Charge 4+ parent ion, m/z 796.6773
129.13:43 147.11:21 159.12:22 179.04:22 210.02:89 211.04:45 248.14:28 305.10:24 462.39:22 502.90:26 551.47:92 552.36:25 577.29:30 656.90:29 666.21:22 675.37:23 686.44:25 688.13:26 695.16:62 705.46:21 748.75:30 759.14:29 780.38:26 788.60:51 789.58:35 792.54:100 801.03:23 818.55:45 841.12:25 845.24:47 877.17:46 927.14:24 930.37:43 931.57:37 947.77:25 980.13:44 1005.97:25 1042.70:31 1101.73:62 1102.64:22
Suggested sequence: SC[Carbamidomethyl]GLHQLLRGPEVQLVAHSPWLKDSLSR, probability 0.99
Explained intensity: 55%; Measured neutral mass: 3182.680 Da; Order not fixed by the main ion series: S1-C2, L4-H5, Q6-G10, P11-Q14, V16-A17, H18-S19, S25-R28
Matched peaks:
129.13 43 ?
147.11 21 ?
159.12 22 W immonium
179.04 22 ?
210.02 89 ?
211.04 45 ?
248.14 28 b2
305.10 24 b3
462.39 22 y4
502.90 26 y8^2
551.47 92 y9^2
552.36 25 ?
577.29 30 y5
656.90 29 ?
666.21 22 ?
675.37 23 ?
686.44 25 ?
688.13 26 y18^3
695.16 62 b19^3
705.46 21 y6
748.75 30 y13^2
759.14 29 ?
780.38 26 ?
788.60 51 b14^2
789.58 35 ?
792.54 100 precursor-18^4
801.03 23 ?
818.55 45 y7
841.12 25 ?
845.24 47 b15^2
877.17 46 y23^3
927.14 24 ?
930.37 43 b17^2
931.57 37 ?
947.77 25 ?
980.13 44 ?
1005.97 25 ?
1042.70 31 ?
1101.73 62 y9
1102.64 22 y9 isotope

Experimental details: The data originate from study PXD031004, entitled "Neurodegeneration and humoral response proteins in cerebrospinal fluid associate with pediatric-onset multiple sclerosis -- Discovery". Species: Homo sapiens. The sample was digested using trypsin. What were the spectra measured on? Orbitrap Fusion. Expect fragment mass errors of up to 0.5 m/z.